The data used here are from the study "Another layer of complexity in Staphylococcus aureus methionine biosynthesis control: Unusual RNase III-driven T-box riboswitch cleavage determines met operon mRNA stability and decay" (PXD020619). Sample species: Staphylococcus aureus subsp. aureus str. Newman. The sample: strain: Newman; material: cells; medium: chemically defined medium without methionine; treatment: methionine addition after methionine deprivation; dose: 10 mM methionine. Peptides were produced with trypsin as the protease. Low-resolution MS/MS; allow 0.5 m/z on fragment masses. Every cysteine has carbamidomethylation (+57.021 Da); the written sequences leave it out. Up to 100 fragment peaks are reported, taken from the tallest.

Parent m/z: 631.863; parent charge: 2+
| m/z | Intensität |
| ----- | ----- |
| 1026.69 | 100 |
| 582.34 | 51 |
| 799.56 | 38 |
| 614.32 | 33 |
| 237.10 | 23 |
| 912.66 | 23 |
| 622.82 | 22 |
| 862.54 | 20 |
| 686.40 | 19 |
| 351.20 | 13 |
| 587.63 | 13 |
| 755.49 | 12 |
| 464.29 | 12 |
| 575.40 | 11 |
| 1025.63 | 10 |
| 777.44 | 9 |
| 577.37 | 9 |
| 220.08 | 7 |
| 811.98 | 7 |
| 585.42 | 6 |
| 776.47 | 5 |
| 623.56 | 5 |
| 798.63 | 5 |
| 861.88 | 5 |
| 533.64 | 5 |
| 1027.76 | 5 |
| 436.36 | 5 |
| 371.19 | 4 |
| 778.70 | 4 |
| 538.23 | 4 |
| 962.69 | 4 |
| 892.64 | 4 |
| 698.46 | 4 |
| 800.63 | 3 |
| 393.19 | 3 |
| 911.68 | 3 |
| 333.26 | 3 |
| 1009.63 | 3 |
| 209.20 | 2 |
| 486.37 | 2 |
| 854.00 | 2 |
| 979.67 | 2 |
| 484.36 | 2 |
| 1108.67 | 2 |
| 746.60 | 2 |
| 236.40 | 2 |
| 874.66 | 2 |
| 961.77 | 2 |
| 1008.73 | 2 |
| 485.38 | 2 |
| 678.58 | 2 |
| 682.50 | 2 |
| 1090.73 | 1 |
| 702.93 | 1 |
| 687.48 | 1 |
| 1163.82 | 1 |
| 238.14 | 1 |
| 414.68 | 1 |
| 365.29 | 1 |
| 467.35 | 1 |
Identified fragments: 371.19: y3, 484.36: y4, 585.42: y5, 686.40: y6, 799.56: y7, 912.66: y8, 1026.69: y9, 582.34: y10++, 237.10: b2, 351.20: b3, 464.29: b4, 577.37: b5, 892.64: b8, 979.67: b9, 1108.67: b10, 1009.63: y9-NH3, 333.26: b3-H2O, 962.69: b9-NH3, 209.20: a2, 436.36: a4, 622.82: precursor-H2O++, 687.48: y6 M+1, 800.63: y7 M+1, 1027.76: y9 M+1
Proposed peptides: {"VHNIITTLSEK[Label:13C(6)15N(2)]": "99%"}
Modified residues: a heavy SILAC label on K11
Calculated mass: 1261.7122 Da
From protein: Phosphoribosylformylglycinamidine synthase subunit PurS (purS, A0A8G2HZG4)
Residues: 55-65
Protein's organism: Staphylococcus aureus
Precursor neutral mass: 1261.711 Da